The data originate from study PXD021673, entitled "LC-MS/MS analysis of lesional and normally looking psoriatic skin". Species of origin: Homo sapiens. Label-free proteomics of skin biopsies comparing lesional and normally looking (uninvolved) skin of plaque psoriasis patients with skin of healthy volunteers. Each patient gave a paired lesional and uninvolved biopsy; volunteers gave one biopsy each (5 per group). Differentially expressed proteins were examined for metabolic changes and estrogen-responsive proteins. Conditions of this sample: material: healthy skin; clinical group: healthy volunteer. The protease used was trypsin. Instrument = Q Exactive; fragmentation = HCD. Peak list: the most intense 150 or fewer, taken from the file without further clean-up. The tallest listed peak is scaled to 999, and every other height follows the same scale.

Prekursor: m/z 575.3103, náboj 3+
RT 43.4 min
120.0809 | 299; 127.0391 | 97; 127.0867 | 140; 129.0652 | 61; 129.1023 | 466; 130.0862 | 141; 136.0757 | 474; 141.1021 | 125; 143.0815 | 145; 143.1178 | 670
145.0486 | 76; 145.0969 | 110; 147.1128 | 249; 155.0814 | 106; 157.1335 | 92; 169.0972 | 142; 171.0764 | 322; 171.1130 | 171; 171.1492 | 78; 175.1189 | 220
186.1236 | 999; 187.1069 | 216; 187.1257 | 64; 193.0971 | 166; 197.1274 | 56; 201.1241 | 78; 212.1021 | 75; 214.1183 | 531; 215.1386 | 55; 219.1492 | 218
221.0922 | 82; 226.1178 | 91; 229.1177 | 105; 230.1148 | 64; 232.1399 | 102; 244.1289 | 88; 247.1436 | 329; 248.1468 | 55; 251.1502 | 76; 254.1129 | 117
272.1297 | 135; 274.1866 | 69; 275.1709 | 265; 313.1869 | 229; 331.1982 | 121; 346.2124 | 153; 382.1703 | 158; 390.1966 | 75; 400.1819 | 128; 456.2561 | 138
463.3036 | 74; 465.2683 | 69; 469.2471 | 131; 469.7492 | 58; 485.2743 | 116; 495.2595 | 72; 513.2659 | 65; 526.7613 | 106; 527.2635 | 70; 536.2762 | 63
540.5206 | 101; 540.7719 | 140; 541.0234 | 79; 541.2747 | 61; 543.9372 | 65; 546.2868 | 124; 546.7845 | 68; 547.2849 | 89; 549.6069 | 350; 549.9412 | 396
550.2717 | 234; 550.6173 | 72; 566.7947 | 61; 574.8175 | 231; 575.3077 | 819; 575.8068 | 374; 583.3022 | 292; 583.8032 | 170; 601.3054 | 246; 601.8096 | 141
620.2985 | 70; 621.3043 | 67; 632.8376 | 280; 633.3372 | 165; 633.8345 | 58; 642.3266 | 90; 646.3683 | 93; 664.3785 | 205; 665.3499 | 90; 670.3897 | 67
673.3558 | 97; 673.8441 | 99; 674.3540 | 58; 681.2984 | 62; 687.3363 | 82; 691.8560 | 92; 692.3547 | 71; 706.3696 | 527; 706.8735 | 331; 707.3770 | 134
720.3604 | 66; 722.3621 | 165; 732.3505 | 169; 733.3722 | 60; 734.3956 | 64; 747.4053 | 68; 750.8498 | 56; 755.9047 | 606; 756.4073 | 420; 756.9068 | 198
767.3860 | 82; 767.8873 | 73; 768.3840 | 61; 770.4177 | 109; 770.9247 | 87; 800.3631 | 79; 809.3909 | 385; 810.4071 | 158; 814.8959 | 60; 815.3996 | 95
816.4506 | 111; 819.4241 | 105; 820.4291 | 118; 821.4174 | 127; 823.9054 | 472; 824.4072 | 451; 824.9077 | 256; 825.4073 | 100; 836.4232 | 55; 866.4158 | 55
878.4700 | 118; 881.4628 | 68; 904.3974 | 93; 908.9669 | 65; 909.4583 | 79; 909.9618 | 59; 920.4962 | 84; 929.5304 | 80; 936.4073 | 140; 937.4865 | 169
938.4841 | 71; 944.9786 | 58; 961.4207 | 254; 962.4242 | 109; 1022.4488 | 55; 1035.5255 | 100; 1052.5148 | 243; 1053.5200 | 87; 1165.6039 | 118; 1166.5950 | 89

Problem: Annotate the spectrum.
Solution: 120.0809 imm(F), 129.1023 y1-H2O, 130.0862 y1-NH3, 147.1128 y1, 186.1236 a2, 187.1257 a2 13C, 214.1183 b2, 313.1869 b3, 346.2124 int VVF, 469.2471 y9 2+, 469.7492 y9 2+ 13C, 526.7613 y10 2+, 527.2635 y10 2+ 13C, 575.3077 precursor 3+, 583.3022 y11 2+, 583.8032 y11 2+ 13C, 632.8376 y12 2+, 633.3372 y12 2+ 13C, 633.8345 y12 2+ 13C2, 673.8441 b13-H2O 2+, 706.3696 y13 2+, 706.8735 y13 2+ 13C, 707.3770 y13 2+ 13C2, 722.3621 y7, 755.9047 y14 2+, 756.4073 y14 2+ 13C, 756.9068 y14 2+ 13C2, 809.3909 y8, 937.4865 y9, 938.4841 y9 13C, 1052.5148 y10, 1053.5200 y10 13C, 1165.6039 y11

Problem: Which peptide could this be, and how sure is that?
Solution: NVVFVIDKSGSMSGRK
Est. probability: 99%

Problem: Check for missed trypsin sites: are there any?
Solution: No cut occurred after K8 and R15, so the count is 2.

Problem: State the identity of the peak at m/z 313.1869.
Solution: m/z 313.1869, ion b3, the first 3 residues (NVV), charge 1+.

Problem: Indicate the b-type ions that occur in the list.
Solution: b2 and b3.

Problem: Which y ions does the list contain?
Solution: y1, y7, y8, y9, y10, y11, y12, y13 and y14.